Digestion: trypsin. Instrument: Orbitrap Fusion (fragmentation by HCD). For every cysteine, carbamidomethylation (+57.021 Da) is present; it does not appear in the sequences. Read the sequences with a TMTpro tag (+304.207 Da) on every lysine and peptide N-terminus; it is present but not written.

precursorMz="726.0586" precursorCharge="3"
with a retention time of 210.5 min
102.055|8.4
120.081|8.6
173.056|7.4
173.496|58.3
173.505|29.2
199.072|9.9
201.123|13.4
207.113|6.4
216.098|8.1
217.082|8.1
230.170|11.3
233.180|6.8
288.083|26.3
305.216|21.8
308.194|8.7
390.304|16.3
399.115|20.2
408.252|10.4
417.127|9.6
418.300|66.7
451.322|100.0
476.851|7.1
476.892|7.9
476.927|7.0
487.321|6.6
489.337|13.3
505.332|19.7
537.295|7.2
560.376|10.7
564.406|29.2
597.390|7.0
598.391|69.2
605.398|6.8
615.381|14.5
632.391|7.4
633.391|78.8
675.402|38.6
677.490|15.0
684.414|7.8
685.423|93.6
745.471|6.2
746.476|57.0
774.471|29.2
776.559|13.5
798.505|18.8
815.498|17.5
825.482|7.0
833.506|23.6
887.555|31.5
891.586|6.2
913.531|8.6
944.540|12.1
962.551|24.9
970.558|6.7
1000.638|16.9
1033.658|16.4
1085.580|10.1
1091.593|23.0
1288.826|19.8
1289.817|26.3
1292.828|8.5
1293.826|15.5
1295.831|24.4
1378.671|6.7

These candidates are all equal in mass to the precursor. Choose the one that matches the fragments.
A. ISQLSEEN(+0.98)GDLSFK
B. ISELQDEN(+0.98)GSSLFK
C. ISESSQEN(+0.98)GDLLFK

A

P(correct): 99%
Fragment matches: immonium E (102.06), immonium F (120.08), internal N(+0.98)G (173.06), internal SE-H2O (199.07), internal LS (201.12), internal SQ (216.10), internal SE (217.08), internal N(+0.98)GD (288.08), intact tag (305.22), a1 (390.30), internal EN(+0.98)GD (417.13), b1 (418.30), y1 (451.32), b2-H2O (487.32), b2 (505.33), y2 (598.39), a3 (605.40), b3-H2O (615.38), b3 (633.39), y3 (685.42), b4 (746.48), y4 (798.51), b5-H2O (815.50), b5 (833.51), y5 (913.53), b6-H2O (944.54), b6 (962.55), y6 (970.56), y7 (1085.58), b7 (1091.59), b10 (1378.67)